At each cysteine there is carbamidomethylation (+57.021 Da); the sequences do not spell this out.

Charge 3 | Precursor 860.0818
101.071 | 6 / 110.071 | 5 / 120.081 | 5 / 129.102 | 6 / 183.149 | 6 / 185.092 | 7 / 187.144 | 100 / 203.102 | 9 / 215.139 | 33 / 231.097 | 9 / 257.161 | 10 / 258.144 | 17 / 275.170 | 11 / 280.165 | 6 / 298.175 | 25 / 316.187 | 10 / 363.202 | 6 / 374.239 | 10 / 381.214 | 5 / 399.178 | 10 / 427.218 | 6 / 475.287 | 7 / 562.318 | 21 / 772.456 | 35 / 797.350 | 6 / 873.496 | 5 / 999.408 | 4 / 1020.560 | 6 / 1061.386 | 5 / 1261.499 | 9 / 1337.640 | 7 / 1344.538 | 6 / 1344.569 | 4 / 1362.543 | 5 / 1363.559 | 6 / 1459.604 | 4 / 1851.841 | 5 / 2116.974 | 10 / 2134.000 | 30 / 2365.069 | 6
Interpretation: TLTEPSVDFNHSDDFTPISTVQK
Confidence: firm
Elemental formula: C113H172N28O41; Explained intensity: 81%; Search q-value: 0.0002; Measured neutral mass: 2577.224 Da
Peak labels: 101.07 = Q immonium, 110.07 = H immonium, 120.08 = F immonium, 129.10 = y1-H2O, 185.09 = internal-PS, 187.14 = a2, 203.10 = internal-TE-CO, 215.14 = b2, 231.10 = internal-TE, 257.16 = y2-H2O, 258.14 = y2-NH3, 275.17 = y2, 298.18 = b3-H2O, 316.19 = b3, 374.24 = y3, 399.18 = internal-FNH, 427.22 = b4-H2O, 475.29 = y4, 562.32 = y5, 772.46 = y7, 873.50 = y8, 1020.56 = y9, 2116.97 = y19-NH3, 2134.00 = y19

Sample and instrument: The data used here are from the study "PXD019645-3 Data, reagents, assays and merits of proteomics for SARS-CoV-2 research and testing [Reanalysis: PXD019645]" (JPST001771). Sample conditions: material: cells. The proteins underwent trypsin digestion. What were the spectra measured on? Orbitrap Fusion Lumos.